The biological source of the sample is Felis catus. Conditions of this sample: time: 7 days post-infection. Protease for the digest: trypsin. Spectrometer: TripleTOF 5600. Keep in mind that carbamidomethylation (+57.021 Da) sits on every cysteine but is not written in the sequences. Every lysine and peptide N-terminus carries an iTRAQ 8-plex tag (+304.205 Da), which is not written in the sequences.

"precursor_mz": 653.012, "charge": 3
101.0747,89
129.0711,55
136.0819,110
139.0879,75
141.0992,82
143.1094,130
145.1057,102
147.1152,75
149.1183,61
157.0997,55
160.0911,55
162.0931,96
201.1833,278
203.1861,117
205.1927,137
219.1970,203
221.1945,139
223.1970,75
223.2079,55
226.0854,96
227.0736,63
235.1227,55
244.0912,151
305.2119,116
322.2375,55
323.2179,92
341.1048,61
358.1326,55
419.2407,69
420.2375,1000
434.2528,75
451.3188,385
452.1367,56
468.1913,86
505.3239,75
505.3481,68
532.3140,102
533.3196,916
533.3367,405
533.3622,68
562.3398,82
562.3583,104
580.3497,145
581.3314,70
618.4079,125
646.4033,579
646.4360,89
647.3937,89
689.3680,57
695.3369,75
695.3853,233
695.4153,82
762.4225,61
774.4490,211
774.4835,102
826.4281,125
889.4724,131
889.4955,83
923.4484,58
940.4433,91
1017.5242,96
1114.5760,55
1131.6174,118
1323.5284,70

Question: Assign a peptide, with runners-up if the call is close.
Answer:
1) DLIQDQNMDEK: 90%

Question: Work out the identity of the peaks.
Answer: {"y1": 451.32, "y2": 580.35, "y3": 695.39, "y4": 826.43, "b1": 420.24, "b2": 533.32, "b3": 646.40, "b5": 889.50, "y2-H2O": 562.36, "y5-NH3": 923.45, "b7-NH3": 1114.58, "a2": 505.32, "a3": 618.41, "int. QD": 244.09, "int. DQN": 358.13, "cleaved tag": 305.21}

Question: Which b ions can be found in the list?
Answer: b1, b2, b3 and b5.

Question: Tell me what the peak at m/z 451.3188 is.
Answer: That's y1 at m/z 451.3188, in other words the last residue (K), charge 1+.

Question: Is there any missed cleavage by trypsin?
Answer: Count: 0.

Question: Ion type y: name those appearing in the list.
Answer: y1, y2, y3 and y4.